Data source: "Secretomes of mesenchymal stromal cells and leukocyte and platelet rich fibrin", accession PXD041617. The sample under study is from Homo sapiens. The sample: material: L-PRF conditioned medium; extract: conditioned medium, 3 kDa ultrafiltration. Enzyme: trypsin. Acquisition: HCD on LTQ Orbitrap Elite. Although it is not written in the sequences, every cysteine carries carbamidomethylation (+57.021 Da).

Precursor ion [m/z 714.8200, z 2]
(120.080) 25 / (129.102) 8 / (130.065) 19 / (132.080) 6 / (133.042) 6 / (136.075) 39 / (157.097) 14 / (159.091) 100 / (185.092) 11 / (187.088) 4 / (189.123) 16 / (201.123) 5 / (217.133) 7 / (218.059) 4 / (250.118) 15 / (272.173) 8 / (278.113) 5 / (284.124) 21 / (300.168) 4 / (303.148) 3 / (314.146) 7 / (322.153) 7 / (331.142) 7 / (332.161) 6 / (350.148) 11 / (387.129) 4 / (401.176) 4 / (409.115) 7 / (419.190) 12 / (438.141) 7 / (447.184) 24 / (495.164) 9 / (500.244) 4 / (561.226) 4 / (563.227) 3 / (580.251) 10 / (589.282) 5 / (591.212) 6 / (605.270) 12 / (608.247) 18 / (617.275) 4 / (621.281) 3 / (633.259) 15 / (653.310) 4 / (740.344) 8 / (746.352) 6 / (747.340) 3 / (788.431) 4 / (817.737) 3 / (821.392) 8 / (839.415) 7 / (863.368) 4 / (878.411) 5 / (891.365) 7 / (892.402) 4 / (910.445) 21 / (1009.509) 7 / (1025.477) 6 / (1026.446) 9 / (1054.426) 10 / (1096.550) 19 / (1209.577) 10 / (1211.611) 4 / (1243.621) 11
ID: NYCGLPGEYWLG (confidence 85%)
Chemical formula: C66H89N15O19S
Calculated mass: 1427.6180 Da
Matched intensity: 46%
From protein: Fibrinogen beta chain (FGB, P02675)
Location: 314-325
Taxon: Homo sapiens
Residues whose order the peaks leave open: N1-Y2, P6-E8, L11-G12
What each peak is:
133.042: C(cam) immonium
136.075: Y immonium
159.091: W immonium
189.123: y2
250.118: a2
278.113: b2
284.124: int PGE
331.142: int CGL
438.141: b3
447.184: int PGEY
495.164: b4
580.251: a5
608.247: b5
746.352: int PGEYWL
863.368: a8
891.365: b8
1054.426: b9